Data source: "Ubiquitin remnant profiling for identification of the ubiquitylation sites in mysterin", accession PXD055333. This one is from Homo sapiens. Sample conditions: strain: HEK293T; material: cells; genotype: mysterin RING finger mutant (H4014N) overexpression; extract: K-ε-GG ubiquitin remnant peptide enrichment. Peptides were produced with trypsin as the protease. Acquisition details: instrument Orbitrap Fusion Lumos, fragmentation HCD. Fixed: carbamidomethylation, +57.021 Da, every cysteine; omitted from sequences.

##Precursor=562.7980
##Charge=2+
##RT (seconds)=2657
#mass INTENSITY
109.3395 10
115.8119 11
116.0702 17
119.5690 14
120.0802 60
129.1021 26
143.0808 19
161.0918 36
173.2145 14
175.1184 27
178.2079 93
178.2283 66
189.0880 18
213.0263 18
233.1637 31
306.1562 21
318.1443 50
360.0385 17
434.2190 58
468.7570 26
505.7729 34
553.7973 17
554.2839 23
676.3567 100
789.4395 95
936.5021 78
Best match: STFIK(+114.04)QMR
Posterior probability: 0.75
Close rivals: STFLK(+114.04)QMR - 0.20
The I/L forms fit the peaks equally well.
Assigned peaks, assuming the first: 120.0802 (F immonium) | 161.0918 (a(2)) | 175.1184 (y(1)) | 189.0880 (b(2)) | 306.1562 (y(2)) | 318.1443 (b(3)-H2O) | 434.2190 (y(3)) | 468.7570 (y(6)++) | 553.7973 (prec-H2O++) | 554.2839 (prec-NH3++) | 676.3567 (y(4)) | 789.4395 (y(5)) | 936.5021 (y(6))